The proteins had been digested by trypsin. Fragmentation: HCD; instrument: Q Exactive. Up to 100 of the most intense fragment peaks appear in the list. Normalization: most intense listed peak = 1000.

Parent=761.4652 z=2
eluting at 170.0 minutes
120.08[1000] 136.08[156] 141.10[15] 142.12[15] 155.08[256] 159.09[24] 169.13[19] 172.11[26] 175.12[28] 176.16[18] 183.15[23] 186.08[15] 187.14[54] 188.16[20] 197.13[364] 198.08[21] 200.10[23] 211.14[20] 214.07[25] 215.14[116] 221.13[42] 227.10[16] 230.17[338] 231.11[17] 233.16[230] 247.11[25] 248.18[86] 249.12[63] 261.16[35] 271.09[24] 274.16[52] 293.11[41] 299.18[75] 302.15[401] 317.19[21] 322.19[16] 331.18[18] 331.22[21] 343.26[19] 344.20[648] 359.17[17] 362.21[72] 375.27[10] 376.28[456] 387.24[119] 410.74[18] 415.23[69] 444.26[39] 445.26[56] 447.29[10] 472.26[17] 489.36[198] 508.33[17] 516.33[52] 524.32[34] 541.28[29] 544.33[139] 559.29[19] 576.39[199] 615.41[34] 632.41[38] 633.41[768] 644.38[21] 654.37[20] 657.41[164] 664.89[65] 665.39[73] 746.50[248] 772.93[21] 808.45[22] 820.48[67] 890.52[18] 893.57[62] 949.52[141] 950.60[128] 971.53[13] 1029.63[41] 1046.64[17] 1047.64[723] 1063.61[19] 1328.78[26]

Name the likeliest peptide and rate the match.
LTFIPGFIGSLK(+229.16) (confident, 99%)

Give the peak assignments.
- 120.08: immonium F
- 155.08: internal PG
- 183.15: internal IP-CO
- 187.14: a2
- 197.13: b2-H2O
- 211.14: internal IP
- 215.14: b2
- 221.13: internal TF-CO
- 230.17: tag ion
- 231.11: internal TF-H2O
- 233.16: internal FI-CO
- 249.12: internal TF
- 261.16: internal FI
- 302.15: internal PGF
- 344.20: b3-H2O
- 362.21: b3
- 376.28: y1
- 415.23: internal FIPG
- 472.26: internal PGFIG
- 489.36: y2
- 524.32: y8++
- 559.29: internal PGFIGS
- 576.39: y3
- 615.41: y4-H2O
- 633.41: y4
- 746.50: y5
- 893.57: y6
- 1029.63: y8-H2O
- 1047.64: y8